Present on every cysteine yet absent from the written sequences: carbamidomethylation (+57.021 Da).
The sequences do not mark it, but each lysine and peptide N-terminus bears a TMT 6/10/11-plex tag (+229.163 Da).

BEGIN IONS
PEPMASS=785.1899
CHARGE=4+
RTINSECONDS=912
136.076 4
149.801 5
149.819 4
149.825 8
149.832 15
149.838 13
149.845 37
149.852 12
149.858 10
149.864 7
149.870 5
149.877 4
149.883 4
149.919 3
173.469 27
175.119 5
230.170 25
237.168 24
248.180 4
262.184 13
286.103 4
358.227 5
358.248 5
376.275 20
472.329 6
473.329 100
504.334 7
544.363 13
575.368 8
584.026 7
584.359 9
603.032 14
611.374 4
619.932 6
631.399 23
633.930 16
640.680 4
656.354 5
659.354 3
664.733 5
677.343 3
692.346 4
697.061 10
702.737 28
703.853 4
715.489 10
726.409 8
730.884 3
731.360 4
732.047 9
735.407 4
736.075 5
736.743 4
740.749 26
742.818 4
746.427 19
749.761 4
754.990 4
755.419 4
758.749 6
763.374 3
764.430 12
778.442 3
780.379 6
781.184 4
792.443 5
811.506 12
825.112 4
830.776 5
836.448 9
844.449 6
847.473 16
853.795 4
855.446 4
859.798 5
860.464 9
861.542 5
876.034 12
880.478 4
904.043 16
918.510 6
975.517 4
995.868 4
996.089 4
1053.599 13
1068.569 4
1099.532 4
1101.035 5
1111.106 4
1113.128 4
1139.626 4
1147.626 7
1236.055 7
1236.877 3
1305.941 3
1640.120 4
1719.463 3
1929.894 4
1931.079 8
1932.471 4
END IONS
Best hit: QKPPKPSGNQGPSDNATDSAPK
Certainty: almost certain, 99%
PTMs: only the fixed ones; Intensity explained: 48%; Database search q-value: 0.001; Protein: Putative cell fusion protein (CTHT_0014600, G0S1S1); Residues: 637-658; Protein's organism: Chaetomium thermophilum; Measured neutral mass: 3136.730 Da; Stretches of unproven order: P3-K5, P6-N9, P12-S13
Peak assignments:
y2: 473.329
b14 3+: 702.737
b15 3+: 740.749
whole tag: 230.170
y2 2+: 237.168
y4: 631.399
y1: 376.275
y5: 746.427
b11 2+: 904.043
b5 2+: 633.930
y6: 847.473
b11 3+: 603.032
y3: 544.363
b14 2+: 1053.599
b16 3+: 764.430
b9 2+: 811.506
b2: 715.489
b10 3+ isotope: 584.359
b18 3+: 836.448
b10 3+: 584.026
y7: 918.510
b2 2+: 358.248
b1: 358.227
b13 2+: 996.089

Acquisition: The sample material stems from Thermochaetoides thermophila. Experimental condition: strain: CGMCC 3.17990; material: mycelium; medium: CCM medium; time: 3 days growth; temperature: 30, 50 and 55 °C mixed in one TMT set; fraction: 1. The protease here was trypsin. Setup: Q Exactive Plus, HCD.